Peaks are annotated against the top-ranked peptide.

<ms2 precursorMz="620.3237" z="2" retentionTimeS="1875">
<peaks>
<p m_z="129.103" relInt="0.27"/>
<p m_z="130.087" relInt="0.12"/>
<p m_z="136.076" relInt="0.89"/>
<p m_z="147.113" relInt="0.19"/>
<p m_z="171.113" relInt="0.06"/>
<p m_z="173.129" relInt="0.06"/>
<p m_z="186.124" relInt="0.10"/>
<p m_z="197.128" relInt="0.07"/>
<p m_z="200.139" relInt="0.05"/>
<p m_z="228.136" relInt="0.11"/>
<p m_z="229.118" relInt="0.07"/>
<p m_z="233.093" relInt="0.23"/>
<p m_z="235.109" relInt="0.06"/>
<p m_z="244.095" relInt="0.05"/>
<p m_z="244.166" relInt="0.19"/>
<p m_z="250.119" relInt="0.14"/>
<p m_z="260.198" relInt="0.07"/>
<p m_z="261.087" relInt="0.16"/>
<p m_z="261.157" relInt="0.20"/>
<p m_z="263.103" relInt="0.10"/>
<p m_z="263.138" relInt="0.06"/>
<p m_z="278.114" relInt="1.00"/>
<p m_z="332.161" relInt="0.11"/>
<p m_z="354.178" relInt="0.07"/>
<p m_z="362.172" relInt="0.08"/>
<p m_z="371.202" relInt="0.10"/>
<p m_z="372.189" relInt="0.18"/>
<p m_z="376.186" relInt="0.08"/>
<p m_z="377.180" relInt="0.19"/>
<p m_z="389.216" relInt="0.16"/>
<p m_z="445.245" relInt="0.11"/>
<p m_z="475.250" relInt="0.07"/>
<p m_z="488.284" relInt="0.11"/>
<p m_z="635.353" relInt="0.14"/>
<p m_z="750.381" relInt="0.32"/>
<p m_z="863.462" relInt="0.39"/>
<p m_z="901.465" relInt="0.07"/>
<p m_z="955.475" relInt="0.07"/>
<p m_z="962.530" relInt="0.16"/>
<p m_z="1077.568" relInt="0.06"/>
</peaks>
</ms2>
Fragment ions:
y1 +K 147.113
y2 +N 261.157
y3 +Q 389.216
y4 +V 488.284
y5 +F 635.353
y6 +D 750.381
y7 +I 863.462
y8 +V 962.530
b2 +YN 278.114
b3 +V 377.180
y1-18 129.103
y1-17 130.087
y3-18 371.202
y3-17 372.189
b2-17 261.087
a2 250.119
int VQ-28 200.139
int VQ 228.136
int ID 229.118
int DF-28 235.109
int DF 263.103
int DFV 362.172
int IDF 376.186
immonium Y 136.076
Likeliest peptide: YNVIDFVQNK
Reliability: 99%
Alternatives: none
Modified residues: none
Calculated monoisotopic mass: 1238.6295 Da
Explained intensity: 79%
Cleavages seen: 8 of 9
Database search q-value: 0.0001
Precursor neutral mass: 1238.633 Da
Stretches of unproven order: Y1-N2

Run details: The sample: organism: Plasmodium falciparum; strain: NF54; extract: streptavidin pull-down of biotinylated proteins; method: nanoLC-MS/MS Orbitrap Exploris 480 DDA positive mode. enzyme=trypsin. Precursor fragmentation: HCD.